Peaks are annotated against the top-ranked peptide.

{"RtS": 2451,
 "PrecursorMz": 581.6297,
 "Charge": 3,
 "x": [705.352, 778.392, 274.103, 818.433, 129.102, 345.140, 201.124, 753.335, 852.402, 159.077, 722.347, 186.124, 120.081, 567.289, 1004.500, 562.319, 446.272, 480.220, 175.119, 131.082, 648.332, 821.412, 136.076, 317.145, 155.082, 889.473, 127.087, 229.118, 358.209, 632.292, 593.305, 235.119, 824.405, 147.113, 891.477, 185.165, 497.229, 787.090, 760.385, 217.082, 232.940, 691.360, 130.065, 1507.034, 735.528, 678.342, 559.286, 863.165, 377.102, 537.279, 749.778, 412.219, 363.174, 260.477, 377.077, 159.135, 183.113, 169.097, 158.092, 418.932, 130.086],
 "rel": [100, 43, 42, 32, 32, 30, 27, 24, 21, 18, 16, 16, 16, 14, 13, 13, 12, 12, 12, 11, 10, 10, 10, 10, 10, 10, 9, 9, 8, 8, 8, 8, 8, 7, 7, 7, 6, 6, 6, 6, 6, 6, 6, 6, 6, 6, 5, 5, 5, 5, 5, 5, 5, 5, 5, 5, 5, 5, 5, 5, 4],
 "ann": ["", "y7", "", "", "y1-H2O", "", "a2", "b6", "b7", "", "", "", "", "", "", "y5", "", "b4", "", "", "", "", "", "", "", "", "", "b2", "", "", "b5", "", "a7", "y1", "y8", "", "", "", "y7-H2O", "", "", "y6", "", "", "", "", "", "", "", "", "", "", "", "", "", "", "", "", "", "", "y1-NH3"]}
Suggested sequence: DLNHIC[Carbamidomethyl]VISETGKEK
Match probability: 0.99
Mods: carbamidomethylation on C6
Calculated mass: 1741.8669 Da
Mass error: +0.2 ppm
Backbone bonds with an ion: 9 of 14
Protein match: Hypoxanthine phosphoribosyltransferase (hprt1, A0A8P4K156)
Location: 201-215
Neutral mass: 1741.867 Da
Apparently also in the isolation window: EVLVYNSPGGK, charge 2, m/z 581.81; its peaks: y4 358.209, y6 559.286, y7 722.347, y8 821.412

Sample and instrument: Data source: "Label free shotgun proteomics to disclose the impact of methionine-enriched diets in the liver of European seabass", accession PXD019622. The sample is from Dicentrarchus labrax. Sample details: material: liver; time: 85 days of feeding. The digestion used trypsin. The instrument was Q Exactive.